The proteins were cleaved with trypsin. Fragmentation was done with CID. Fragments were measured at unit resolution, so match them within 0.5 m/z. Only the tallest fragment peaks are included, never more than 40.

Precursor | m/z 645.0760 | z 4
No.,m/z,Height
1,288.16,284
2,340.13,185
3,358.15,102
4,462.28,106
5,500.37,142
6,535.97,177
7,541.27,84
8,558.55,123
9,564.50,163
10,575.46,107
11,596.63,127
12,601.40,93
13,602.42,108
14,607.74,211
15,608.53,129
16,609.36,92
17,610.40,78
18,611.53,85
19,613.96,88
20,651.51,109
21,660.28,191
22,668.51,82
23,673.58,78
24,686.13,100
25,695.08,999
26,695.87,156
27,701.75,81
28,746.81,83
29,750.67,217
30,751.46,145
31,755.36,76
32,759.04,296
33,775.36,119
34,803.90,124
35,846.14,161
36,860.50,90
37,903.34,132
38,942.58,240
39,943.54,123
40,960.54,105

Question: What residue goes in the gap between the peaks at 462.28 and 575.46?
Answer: Observed difference: 113.18. Matching residue: leucine or isoleucine (L/I). Residue mass: 113.08.

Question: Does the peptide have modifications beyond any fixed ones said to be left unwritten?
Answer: Yes. Modification(s): propionamide on C9.

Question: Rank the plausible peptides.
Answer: EKETATLNC(pam)QSSGSKPAAQLTWR
ID confidence: 85%
Lower-ranked matches: none in contention

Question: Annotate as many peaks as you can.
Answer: y4++ (288.16), y3 (462.28), y9++ (535.97), b5-H2O (541.27), y15+++ (564.50), y4 (575.46), y11++ (607.74), y12++ (651.51), b6 (660.28), b12-H2O++ (673.58), y13++ (695.08), b7-H2O (755.36), y14++ (759.04), y15++ (846.14), y16++ (903.34), y8 (942.58), y8 isotope (943.54)

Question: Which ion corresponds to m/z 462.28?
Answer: For m/z 462.28, the assignment is y3: the last 3 residues (TWR), charge 1+.